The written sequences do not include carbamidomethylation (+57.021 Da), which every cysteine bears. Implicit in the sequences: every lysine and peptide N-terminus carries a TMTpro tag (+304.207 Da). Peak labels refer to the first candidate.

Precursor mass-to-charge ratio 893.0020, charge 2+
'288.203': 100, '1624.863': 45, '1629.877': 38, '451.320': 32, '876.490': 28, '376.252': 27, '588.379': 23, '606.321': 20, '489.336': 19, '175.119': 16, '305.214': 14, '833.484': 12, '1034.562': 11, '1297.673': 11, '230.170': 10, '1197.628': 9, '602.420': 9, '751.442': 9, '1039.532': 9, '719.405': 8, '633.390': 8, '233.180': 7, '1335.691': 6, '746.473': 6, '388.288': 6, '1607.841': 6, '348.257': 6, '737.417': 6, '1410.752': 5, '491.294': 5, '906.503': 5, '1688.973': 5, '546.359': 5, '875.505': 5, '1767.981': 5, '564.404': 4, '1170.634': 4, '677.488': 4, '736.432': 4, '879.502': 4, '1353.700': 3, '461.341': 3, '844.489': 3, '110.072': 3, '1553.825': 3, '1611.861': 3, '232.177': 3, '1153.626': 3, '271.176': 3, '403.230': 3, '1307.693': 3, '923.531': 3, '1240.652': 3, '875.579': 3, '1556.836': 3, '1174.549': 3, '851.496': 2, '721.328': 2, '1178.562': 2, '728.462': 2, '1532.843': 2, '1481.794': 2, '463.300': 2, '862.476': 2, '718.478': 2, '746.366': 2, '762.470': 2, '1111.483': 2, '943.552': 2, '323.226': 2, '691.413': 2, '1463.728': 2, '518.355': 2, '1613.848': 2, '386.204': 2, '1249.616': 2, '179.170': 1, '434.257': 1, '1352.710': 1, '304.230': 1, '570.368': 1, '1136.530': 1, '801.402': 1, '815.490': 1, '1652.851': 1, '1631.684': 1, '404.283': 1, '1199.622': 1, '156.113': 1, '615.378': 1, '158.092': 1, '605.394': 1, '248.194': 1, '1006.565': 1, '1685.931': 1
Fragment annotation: 451.32 -> y1 | 588.38 -> y2 | 751.44 -> y3 | 879.50 -> y4 | 1039.53 -> y5 | 376.25 -> b1 | 489.34 -> b2 | 546.36 -> b3 | 633.39 -> b4 | 746.47 -> b5 | 906.50 -> b6 | 1034.56 -> b7 | 1197.63 -> b8 | 570.37 -> y2-H2O | 862.48 -> y4-NH3 | 615.38 -> b4-H2O | 728.46 -> b5-H2O | 348.26 -> a1 | 461.34 -> a2 | 605.39 -> a4 | 718.48 -> a5 | 1006.57 -> a7 | 110.07 -> imm. H | 305.21 -> tag ion
Assignment: AIGSICQYHK
ID confidence: confident, 99%
Formula: C67[13C]14H131N17[15N]4O21S | Theoretical neutral mass: 1783.9900 Da | Precursor mass error: -0.3 ppm | Matched intensity: 31% | Backbone bonds with an ion: 9 of 9 | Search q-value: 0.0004 | Source protein: Serum albumin B-like (LOC112542815, A0A9F5J8J5) | Location: 207-216 | Order not shown by the fragments: none

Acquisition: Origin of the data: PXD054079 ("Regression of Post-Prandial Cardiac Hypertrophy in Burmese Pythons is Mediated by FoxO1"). Organism(s): Python bivittatus. Conditions of this sample: material: heart ventricle tissue; mixed: pooled feeding timepoints (TMT multiplex). Proteins were subjected to digestion with trypsin. The instrument used was Q Exactive HF-X. Peaks come from MaxQuant's processed lists, in which most multiply charged fragments are given as 1+.